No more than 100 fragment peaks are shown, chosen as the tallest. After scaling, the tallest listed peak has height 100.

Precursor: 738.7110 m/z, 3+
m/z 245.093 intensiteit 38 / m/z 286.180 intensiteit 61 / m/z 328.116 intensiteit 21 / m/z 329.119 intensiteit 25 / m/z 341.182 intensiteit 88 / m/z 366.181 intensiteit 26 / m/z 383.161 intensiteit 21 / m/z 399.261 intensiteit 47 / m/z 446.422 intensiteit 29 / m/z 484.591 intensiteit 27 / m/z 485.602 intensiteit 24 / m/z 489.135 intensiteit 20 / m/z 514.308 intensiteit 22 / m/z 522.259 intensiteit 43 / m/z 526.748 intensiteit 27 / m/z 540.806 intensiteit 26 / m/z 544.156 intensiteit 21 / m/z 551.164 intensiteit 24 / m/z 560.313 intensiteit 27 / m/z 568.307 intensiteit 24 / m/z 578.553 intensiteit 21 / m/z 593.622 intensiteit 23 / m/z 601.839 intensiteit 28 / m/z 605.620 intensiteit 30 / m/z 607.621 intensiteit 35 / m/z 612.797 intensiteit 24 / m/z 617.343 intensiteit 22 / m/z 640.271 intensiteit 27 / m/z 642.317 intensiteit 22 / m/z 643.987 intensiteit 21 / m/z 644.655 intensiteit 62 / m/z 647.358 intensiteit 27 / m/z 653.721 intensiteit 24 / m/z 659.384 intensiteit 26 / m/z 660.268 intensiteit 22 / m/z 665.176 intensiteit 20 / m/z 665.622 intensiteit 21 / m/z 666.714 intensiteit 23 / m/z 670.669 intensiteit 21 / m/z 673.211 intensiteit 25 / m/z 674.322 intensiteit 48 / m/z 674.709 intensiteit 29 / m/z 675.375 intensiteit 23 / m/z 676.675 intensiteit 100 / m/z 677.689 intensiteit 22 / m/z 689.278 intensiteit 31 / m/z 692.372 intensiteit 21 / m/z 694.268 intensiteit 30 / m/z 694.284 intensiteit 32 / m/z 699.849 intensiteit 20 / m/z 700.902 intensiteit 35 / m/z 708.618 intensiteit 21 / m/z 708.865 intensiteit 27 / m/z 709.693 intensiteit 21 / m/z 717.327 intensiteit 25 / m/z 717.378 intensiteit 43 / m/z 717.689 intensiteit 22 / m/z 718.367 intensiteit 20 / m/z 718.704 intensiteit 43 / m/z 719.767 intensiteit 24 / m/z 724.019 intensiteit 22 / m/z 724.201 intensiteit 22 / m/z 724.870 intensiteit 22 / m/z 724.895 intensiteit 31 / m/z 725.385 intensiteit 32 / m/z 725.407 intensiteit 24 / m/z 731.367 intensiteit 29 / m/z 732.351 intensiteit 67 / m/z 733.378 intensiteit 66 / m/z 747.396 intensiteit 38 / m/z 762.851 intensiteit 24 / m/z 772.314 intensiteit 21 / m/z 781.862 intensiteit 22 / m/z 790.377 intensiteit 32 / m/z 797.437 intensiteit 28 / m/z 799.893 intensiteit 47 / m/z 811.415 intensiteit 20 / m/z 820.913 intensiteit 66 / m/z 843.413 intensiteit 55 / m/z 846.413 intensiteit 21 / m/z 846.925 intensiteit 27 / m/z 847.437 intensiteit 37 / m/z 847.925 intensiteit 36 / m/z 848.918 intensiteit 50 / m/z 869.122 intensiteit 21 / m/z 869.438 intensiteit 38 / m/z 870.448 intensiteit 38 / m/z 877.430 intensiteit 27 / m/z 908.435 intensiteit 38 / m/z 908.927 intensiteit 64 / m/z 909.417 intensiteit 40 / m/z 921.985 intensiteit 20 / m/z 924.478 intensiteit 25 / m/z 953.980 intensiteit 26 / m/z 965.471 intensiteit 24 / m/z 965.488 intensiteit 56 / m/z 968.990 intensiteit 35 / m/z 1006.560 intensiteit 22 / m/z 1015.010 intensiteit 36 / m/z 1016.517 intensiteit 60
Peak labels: 286.180 (b3) | 399.261 (b4) | 522.259 (y4) | 540.806 (b10^2) | 617.343 (b6) | 674.322 (y12^2) | 676.675 (y18^3) | 717.378 (precursor-CH4SO^3) | 724.895 (b14^2) | 790.377 (y14-H2O^2) | 846.925 (b16^2) | 908.435 (y16^2)
Shortlist:
#1 SVVLMSHLGRPDGVPM[Oxidation]PDKY	35%
Measured neutral mass: 2213.111 Da

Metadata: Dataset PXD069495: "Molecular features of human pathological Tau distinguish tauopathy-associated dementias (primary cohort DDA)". The material is from Homo sapiens. Proteins were digested with trypsin. Spectrometer: timsTOF Pro.